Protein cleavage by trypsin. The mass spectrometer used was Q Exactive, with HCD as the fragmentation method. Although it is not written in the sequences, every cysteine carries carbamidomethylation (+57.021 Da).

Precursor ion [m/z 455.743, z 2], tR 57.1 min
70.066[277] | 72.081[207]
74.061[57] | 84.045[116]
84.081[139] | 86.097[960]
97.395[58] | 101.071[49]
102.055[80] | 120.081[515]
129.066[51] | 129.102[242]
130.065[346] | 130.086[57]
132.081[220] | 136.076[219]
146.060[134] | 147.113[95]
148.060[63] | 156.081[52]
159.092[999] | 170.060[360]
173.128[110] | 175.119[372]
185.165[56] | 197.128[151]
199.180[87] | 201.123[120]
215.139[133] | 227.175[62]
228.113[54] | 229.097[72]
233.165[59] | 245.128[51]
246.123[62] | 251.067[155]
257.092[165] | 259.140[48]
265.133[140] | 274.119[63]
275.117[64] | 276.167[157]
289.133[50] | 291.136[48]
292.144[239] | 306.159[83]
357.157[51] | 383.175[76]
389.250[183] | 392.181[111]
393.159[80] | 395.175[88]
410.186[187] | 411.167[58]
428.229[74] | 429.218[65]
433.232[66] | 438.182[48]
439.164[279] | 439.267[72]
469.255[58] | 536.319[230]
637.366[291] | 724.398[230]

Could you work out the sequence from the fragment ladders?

The neutral mass calculated from the precursor m/z 455.743 and charge 2+ is 909.471 Da.

We read the y series from the C-terminus, starting from water plus a proton (19.018):
y1 175.119: +156.101 = R
y2 276.167: +101.048 = T
y3 389.250: +113.083 = L/I
y4 536.319: +147.069 = F
y5 637.366: +101.047 = T
y6 724.398: +87.032 = S
Last y ion to MH+: 186.08 = W

Match = WSTFLTR, mass (calc.) = 909.471 Da. Note that the steps do not separate L from I.

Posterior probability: 99%
Matched peaks: y1 (175.119); y2 (276.167); y3 (389.250); y4 (536.319); y5 (637.366); y6 (724.398); b2 (274.119); y2-NH3 (259.140); b3-H2O (357.157); a2 (246.123); int(LT-H2O) (197.128); int(LT) (215.139); imm T (74.061); imm L/I (86.097); imm F (120.081); imm W (159.092)